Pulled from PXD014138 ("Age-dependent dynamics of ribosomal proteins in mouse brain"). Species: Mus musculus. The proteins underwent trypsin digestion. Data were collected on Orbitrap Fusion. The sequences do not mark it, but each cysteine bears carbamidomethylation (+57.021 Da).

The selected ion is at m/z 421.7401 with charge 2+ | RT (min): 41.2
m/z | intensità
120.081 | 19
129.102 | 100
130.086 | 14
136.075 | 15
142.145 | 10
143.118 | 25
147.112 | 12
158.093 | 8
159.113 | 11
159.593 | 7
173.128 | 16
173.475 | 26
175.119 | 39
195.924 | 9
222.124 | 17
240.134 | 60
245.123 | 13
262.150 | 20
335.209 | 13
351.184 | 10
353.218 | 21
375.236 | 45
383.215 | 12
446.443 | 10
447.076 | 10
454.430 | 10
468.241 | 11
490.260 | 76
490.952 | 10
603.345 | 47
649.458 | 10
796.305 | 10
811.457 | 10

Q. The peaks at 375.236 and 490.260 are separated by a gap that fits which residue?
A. gap=115.024; residue=aspartate (D); residue mass=115.027

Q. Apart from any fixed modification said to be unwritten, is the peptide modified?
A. Yes. Modification(s): cyclisation to pyroglutamate on the N-terminus.

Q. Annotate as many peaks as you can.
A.
y1	175.119
y2	262.150
y3	375.236
y4	490.260
y5	603.345
b2	240.134
b3	353.218
b4	468.241
y1-NH3	158.093
y2-NH3	245.123
b2-H2O	222.124
b3-H2O	335.209

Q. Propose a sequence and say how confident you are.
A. [Gln->pyro-Glu]-QKIDISR
Est. probability: 99%
Alternatives: none

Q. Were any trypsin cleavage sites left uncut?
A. The count is 1, after K2.